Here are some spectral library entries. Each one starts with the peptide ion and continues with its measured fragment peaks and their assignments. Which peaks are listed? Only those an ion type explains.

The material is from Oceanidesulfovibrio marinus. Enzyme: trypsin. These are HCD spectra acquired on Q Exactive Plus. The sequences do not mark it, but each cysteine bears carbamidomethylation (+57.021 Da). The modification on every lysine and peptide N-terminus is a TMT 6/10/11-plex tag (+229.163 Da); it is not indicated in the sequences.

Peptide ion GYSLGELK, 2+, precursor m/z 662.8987
102.055   12 = Imm-E
136.076   10 = Imm-Y
230.170   100 = whole tag
287.191   15 = b1
376.275   43 = y1
422.260   8 = a2
450.255   13 = b2
489.360   24 = y2
537.287   14 = b3
650.372   11 = b4
653.893   15 = precursor-H2O²⁺
675.424   19 = y4
788.507   8 = y5
836.437   17 = b6
875.542   9 = y6
949.521   8 = b7
Match probability: 99%

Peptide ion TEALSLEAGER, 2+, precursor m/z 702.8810
102.055   8 = Imm-E
158.092   19 = y1-NH3
175.119   100 = y1
230.170   91 = whole tag
331.218   21 = b1
344.157   15 = y3-NH3
415.193   7 = y4-NH3
432.220   42 = y4
460.261   15 = b2
531.299   12 = b3
644.382   13 = b4
693.879   24 = precursor-H2O²⁺
731.415   12 = b5
761.380   18 = y7
844.498   11 = b6
874.468   9 = y8
945.500   10 = y9
973.536   29 = b7
1074.551   14 = y10
1230.652   9 = b10
Match probability: 99%

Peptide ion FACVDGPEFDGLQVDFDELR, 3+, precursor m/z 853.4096
102.055   17 = Imm-E
120.081   100 = Imm-F
175.119   64 = y1
230.170   37 = whole tag
284.123   22 = GPE internal
288.202   39 = y2
320.123   20 = FDG internal
417.244   40 = y3
448.274   15 = b2
532.272   19 = y4
546.218   17 = PEFDG internal
608.305   53 = b3
679.336   46 = y5
707.373   59 = b4
794.367   78 = y6
822.400   92 = b5
879.422   91 = b6
893.435   73 = y7
1004.469   24 = y8-NH3
1021.493   55 = y8
1105.517   45 = b8
1191.599   42 = y10
1306.626   21 = y11
Match probability: 99%